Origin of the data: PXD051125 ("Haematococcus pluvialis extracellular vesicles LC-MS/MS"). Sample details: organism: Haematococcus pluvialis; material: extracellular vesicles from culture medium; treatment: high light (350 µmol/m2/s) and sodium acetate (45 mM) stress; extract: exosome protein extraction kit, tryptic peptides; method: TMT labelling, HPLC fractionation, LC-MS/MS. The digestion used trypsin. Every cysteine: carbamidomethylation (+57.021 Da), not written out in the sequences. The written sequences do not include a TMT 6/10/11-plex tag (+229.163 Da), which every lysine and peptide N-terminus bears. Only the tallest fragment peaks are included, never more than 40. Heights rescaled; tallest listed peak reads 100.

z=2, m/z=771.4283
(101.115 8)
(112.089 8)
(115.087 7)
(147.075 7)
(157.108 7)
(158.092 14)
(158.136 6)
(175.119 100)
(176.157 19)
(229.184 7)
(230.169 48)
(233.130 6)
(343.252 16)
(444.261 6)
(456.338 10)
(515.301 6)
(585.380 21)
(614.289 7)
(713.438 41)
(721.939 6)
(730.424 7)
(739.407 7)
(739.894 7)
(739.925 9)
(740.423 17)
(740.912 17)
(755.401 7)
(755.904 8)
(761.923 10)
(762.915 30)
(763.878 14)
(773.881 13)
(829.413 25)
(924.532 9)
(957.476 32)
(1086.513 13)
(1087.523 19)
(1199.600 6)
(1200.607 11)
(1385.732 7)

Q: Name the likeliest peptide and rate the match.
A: LLEQPNSQLDR
Reliability: high

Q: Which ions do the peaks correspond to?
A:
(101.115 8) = n/a
(112.089 8) = n/a
(115.087 7) = n/a
(147.075 7) = n/a
(157.108 7) = y1-H2O
(158.092 14) = y1-NH3
(158.136 6) = n/a
(175.119 100) = y1
(176.157 19) = n/a
(229.184 7) = n/a
(230.169 48) = tag ion
(233.130 6) = n/a
(343.252 16) = b1
(444.261 6) = n/a
(456.338 10) = b2
(515.301 6) = n/a
(585.380 21) = b3
(614.289 7) = n/a
(713.438 41) = b4
(721.939 6) = n/a
(730.424 7) = n/a
(739.407 7) = n/a
(739.894 7) = n/a
(739.925 9) = n/a
(740.423 17) = n/a
(740.912 17) = n/a
(755.401 7) = n/a
(755.904 8) = n/a
(761.923 10) = n/a
(762.915 30) = parent-NH3²⁺
(763.878 14) = n/a
(773.881 13) = n/a
(829.413 25) = y7
(924.532 9) = b6
(957.476 32) = y8
(1086.513 13) = y9
(1087.523 19) = n/a
(1199.600 6) = y10
(1200.607 11) = n/a
(1385.732 7) = n/a

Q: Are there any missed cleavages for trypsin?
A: Zero missed sites.

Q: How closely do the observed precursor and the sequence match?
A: Error +0.5 ppm vs. calculated m/z 771.4279.